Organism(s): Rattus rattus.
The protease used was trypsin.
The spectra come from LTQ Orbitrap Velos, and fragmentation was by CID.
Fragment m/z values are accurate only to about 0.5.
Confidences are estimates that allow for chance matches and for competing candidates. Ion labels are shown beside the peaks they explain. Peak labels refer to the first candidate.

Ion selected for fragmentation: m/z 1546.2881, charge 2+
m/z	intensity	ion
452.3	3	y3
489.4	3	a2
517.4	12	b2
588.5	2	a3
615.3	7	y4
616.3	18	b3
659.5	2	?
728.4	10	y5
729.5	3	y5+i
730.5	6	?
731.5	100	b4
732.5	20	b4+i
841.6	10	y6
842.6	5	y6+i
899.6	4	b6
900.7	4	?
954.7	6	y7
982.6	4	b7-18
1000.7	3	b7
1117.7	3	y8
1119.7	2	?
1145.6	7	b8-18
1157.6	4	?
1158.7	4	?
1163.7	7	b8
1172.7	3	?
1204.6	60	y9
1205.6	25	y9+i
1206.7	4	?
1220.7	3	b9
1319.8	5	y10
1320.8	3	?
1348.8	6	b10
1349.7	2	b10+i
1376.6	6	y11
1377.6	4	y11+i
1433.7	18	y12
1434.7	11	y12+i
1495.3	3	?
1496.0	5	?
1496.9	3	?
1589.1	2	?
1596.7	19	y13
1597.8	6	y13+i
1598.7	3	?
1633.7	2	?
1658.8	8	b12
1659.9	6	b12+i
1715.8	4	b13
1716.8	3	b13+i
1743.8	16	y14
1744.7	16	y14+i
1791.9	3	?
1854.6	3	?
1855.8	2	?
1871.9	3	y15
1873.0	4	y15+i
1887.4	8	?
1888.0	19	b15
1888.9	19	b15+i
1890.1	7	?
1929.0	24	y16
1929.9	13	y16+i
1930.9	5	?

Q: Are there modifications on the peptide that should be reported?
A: Yes. On the peptide: an iTRAQ 8-plex tag on the N-terminus.

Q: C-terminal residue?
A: Arginine, R.

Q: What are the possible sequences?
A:
1. [+304.2054]-VLVDPATYGQFYGGDSYIILYNYR [confident, 99%]